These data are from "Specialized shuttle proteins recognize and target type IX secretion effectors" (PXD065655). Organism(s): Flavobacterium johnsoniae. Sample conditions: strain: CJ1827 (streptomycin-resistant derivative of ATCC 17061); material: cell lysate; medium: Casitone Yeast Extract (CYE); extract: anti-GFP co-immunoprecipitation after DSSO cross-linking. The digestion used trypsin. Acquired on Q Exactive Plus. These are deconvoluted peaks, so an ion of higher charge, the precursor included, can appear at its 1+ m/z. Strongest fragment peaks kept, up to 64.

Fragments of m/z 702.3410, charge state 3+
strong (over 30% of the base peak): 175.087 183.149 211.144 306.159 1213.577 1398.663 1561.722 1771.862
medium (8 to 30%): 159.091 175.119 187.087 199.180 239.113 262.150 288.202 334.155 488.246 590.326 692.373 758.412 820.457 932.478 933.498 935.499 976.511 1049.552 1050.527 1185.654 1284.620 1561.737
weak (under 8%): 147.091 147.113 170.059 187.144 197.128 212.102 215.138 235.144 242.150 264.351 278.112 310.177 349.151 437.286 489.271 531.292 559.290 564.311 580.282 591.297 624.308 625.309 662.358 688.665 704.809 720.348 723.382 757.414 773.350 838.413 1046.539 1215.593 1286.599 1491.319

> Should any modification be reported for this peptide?
No modifications to list.

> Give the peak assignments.
159.091 W immonium, 175.119 y1, 183.149 internal PI-CO, 211.144 internal PI, 278.112 internal YN, 288.202 y2, 306.159 a2, 334.155 b2, 349.151 internal YNA, 488.246 internal PIYN, 559.290 internal PIYNA, 564.311 y4, 692.373 y5, 820.457 y6, 935.499 y7, 1050.527 y8, 1213.577 y9, 1284.620 y10, 1398.663 y11, 1561.722 y12, 1771.862 y14

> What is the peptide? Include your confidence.
#1 FWPIYNAYDDKQFELR	high, 99%